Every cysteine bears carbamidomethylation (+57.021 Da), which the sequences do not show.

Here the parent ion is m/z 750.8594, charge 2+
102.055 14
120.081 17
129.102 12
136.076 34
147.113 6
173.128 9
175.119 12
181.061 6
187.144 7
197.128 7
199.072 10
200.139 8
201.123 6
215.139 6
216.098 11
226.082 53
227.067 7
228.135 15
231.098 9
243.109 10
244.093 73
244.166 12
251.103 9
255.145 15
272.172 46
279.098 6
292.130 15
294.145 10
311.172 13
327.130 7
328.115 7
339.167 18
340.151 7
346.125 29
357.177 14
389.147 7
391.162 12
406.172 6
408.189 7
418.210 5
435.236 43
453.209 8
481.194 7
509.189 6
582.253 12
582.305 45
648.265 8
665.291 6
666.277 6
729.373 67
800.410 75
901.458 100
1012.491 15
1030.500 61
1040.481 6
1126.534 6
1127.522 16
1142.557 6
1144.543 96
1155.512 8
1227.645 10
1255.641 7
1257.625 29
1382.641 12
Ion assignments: 175.119 -> y1 | 272.172 -> y2 | 435.236 -> y3 | 582.305 -> y4 | 729.373 -> y5 | 800.410 -> y6 | 901.458 -> y7 | 1030.500 -> y8 | 1144.543 -> y9 | 1257.625 -> y10 | 244.093 -> b2 | 357.177 -> b3 | 255.145 -> y2-NH3 | 418.210 -> y3-NH3 | 1012.491 -> y8-H2O | 1126.534 -> y9-H2O | 1127.522 -> y9-NH3 | 226.082 -> b2-H2O | 227.067 -> b2-NH3 | 339.167 -> b3-H2O | 340.151 -> b3-NH3 | 453.209 -> b4-H2O | 582.253 -> b5-H2O | 102.055 -> a1 | 216.098 -> a2 | 200.139 -> int(NL-CO) | 228.135 -> int(NL) | 231.098 -> int(ET) | 120.081 -> immonium F | 136.076 -> immonium Y
Top hit: ENLNETAFFYPR [99%]
Modifications: none
Formula: C69H97N17O21
Theoretical neutral mass: 1499.7045 Da
Error: -0.2 ppm
Matched intensity: 76%
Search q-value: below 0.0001
Neutral mass: 1499.704 Da

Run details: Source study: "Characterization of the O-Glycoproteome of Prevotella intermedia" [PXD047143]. Material from Prevotella intermedia ATCC 25611 = DSM 20706 was analysed. Peptides were produced with trypsin as the protease. Acquired on Orbitrap Fusion Lumos.